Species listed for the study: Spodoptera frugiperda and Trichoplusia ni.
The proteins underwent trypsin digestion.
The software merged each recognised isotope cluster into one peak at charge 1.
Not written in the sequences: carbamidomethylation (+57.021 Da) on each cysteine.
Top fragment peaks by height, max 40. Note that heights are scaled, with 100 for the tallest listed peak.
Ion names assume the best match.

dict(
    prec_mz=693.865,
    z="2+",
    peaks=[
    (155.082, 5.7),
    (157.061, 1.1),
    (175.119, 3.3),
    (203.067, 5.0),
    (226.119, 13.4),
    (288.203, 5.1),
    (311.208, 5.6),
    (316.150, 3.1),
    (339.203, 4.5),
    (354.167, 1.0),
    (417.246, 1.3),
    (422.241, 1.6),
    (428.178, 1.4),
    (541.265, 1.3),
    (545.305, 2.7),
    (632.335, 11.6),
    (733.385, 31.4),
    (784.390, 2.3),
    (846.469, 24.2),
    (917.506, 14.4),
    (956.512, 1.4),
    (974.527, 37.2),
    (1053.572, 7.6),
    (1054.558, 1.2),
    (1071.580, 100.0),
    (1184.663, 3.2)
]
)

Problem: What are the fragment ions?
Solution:
* 155.08 = PG internal
* 175.12 = y1+
* 203.07 = b2+
* 226.12 = PGA internal
* 288.20 = y2+
* 316.15 = b3+
* 339.20 = LPGA internal
* 417.25 = y3+
* 541.27 = b6+
* 545.31 = y4+
* 632.34 = y5+
* 733.39 = y6+
* 846.47 = y7+
* 917.51 = y8+
* 956.51 = y9-H2O+
* 974.53 = y9+
* 1053.57 = y10-H2O+
* 1054.56 = y10-NH3+
* 1071.58 = y10+
* 1184.66 = y11+

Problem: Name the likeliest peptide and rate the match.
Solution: SDLPGALTSQEIR - high

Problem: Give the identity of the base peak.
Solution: The m/z 1071.580 peak is y10+, meaning the last 10 residues (PGALTSQEIR), charge 1+.

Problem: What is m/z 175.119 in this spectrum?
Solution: You are looking at y1+ at m/z 175.119, which corresponds to the last residue (R), charge 1+.

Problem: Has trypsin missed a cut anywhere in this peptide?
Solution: None.